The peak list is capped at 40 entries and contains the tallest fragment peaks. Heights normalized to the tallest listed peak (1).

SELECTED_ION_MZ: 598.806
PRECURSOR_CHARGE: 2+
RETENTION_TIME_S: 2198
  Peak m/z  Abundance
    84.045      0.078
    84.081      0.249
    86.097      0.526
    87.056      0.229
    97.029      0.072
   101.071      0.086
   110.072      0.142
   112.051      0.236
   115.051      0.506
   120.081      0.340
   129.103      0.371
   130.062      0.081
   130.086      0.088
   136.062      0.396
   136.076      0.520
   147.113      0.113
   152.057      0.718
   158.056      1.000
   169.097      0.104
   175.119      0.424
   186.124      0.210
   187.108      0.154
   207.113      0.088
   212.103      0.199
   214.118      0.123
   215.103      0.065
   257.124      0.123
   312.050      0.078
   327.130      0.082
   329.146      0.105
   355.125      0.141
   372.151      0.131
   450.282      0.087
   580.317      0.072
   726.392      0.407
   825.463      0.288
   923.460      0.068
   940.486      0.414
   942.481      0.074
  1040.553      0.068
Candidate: (+43.01)-NVDVEFFKR
Estimated confidence: 99%
Modifications: carbamylation on the N-terminus; Intensity explained: 44%; Cleavages seen: 6 of 8; Taxon: Homo sapiens; Order taken from the database: E5-F6, F7-K8
Matched peaks: y1 = 175.119 | y3 = 450.282 | y5 = 726.392 | y6 = 825.463 | y7 = 940.486 | b1 = 158.056 | b2 = 257.124 | b3 = 372.151 | y7-NH3 = 923.460 | b3-NH3 = 355.125 | a1 = 130.062 | imm E-H2O = 84.045 | imm K-NH3 = 84.081 | imm N = 87.056 | imm F = 120.081

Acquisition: Sample from Homo sapiens. Recorded for this sample: material: lung tissue; clinical group: lung squamous cell carcinoma tumor; method: label-free LC-MS/MS, Q Exactive, basic reversed-phase fractionation; fraction: bRPLC fraction 05. Protein digestion was performed with trypsin. The peptide ions were fragmented by HCD.